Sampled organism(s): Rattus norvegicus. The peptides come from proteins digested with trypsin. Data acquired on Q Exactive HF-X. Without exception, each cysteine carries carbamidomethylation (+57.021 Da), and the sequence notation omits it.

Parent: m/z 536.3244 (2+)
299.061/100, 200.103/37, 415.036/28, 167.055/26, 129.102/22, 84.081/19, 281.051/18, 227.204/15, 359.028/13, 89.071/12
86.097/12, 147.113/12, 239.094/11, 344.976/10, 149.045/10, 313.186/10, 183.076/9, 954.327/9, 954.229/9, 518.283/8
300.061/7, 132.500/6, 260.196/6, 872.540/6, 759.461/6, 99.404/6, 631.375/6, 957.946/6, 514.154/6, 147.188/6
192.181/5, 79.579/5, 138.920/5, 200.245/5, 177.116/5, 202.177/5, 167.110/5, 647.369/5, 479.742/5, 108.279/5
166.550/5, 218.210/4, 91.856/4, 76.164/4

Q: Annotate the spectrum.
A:
  147.113 y(1)
  260.196 y(2)
  518.283 y(4)
  759.461 y(6)
  872.540 y(7)
  200.103 b(2)
  313.186 b(3)
  129.102 y(1)-H2O
  183.076 b(2)-NH3
  84.081 imm(K-NH3)
  86.097 imm(L/I)

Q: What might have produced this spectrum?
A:
1. AQLLKEELK - confident, 99%

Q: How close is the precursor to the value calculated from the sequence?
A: Error in ppm: +0.6 (calculated m/z 536.3241).

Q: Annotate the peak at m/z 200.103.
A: For m/z 200.103, the assignment is b(2): the first 2 residues (AQ), charge 1+.

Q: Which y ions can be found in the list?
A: y1, y2, y4, y6 and y7.